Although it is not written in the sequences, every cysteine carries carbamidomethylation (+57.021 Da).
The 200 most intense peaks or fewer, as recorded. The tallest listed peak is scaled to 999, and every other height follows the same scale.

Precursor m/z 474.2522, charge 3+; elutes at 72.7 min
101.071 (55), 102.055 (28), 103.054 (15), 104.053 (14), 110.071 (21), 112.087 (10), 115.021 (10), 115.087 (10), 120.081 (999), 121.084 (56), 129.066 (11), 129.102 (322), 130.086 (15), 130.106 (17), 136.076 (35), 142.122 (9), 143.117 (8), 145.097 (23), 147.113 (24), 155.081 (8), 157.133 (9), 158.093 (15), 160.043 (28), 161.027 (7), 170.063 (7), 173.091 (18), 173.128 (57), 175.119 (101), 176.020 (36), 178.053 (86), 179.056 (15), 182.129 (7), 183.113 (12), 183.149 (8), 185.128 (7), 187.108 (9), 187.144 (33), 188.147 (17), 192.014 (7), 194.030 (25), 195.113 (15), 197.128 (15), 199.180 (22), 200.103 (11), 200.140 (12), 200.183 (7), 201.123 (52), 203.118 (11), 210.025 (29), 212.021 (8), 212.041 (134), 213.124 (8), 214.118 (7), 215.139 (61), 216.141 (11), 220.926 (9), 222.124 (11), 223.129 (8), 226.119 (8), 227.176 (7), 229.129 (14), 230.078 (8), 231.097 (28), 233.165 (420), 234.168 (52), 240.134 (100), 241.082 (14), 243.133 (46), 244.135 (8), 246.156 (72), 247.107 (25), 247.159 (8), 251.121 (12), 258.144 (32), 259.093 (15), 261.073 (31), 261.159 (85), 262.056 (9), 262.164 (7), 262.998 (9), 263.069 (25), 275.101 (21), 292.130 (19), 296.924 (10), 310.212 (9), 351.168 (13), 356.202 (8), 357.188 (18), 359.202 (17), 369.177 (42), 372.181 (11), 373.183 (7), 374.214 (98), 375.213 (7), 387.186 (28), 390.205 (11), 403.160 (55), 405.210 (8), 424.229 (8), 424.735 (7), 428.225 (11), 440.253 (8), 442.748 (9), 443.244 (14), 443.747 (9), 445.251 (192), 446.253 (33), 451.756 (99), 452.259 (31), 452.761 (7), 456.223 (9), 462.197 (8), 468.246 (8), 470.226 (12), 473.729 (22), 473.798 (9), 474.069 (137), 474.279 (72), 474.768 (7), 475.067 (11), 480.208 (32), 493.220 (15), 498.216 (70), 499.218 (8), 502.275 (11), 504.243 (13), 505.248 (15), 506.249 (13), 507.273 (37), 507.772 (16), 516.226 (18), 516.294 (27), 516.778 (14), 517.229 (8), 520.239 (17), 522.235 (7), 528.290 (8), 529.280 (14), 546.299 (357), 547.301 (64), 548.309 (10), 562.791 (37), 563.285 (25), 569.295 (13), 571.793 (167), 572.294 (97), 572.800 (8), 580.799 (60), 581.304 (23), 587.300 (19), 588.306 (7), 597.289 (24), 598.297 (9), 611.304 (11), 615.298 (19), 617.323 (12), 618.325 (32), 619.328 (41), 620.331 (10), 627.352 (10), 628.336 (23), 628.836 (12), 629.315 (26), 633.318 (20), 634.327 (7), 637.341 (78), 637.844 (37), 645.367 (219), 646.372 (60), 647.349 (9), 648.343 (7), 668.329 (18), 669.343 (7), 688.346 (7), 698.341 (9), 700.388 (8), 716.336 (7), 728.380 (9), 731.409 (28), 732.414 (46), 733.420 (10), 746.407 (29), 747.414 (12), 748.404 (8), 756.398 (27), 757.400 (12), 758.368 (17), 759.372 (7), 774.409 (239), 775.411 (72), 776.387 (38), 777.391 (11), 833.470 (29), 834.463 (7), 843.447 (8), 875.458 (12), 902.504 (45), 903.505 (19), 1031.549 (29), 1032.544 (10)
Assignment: FLEEKEVTAQAR - almost certain, 99%
Elemental formula: C62H101N17O21 | Precursor error: -0.7 ppm | Share of listed intensity explained: 65% | Bond coverage: 11 of 11 | Order not fixed by the main ion series: none
Annotation: {"120.08": "immonium F", "233.17": "a2", "546.30": "y5", "774.41": "y7", "645.37": "y6", "445.25": "y4", "571.79": "y10-H2O^2+", "175.12": "y1", "240.13": "internal EK-H2O", "451.76": "y8^2+", "374.21": "y3", "572.29": "y10-H2O^2+ isotope", "261.16": "b2", "637.34": "y11^2+", "246.16": "y2", "775.41": "y7 isotope", "547.30": "y5 isotope", "215.14": "internal LE-CO", "580.80": "y10^2+", "646.37": "y6 isotope", "173.13": "internal VT-CO", "121.08": "immonium F isotope", "101.07": "immonium Q", "234.17": "a2 isotope", "201.12": "internal VT", "243.13": "internal LE", "902.50": "y8", "369.18": "internal EEK-H2O", "776.39": "b6", "637.84": "y11^2+ isotope", "507.27": "y9-H2O^2+", "446.25": "y4 isotope", "258.14": "internal EK", "452.26": "y8^2+ isotope", "1031.55": "y9", "231.10": "internal EE-CO", "102.06": "immonium E", "387.19": "internal EEK", "756.40": "y7-H2O", "628.34": "y6-NH3", "581.30": "y10^2+ isotope", "145.10": "internal TA-CO", "903.51": "y8 isotope", "173.09": "internal TA", "516.23": "internal EEKE", "357.19": "y3-NH3", "758.37": "b6-H2O", "507.77": "y9-H2O^2+ isotope", "259.09": "internal EE", "158.09": "y1-NH3", "241.08": "internal EE-H2O", "229.13": "y2-NH3", "443.24": "y8-NH3^2+", "183.11": "internal VT-H2O", "875.46": "b7", "757.40": "y7-H2O isotope", "390.21": "b3", "428.23": "y4-NH3", "200.10": "internal AQ", "216.14": "internal LE-CO isotope", "777.39": "b6 isotope", "1032.54": "y9 isotope", "627.35": "y6-H2O", "548.31": "y5 2nd isotope", "112.09": "immonium R-NH3", "443.75": "y8-NH3^2+ isotope", "442.75": "y8-H2O^2+", "247.16": "y2 isotope", "517.23": "internal EEKE isotope", "244.14": "internal LE isotope", "572.80": "y10-H2O^2+ 2nd isotope", "356.20": "y3-H2O", "155.08": "internal TA-H2O", "468.25": "precursor-H2O^3+", "528.29": "y5-H2O", "262.16": "b2 isotope", "759.37": "b6-H2O isotope", "452.76": "y8^2+ 2nd isotope"}

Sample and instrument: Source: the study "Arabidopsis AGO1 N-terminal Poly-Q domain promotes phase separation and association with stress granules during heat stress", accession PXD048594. The biological source of the sample is Arabidopsis thaliana. Conditions of this sample: material: seedlings, GFP immunoprecipitate. For digestion, trypsin was used. Measured on Q Exactive Plus.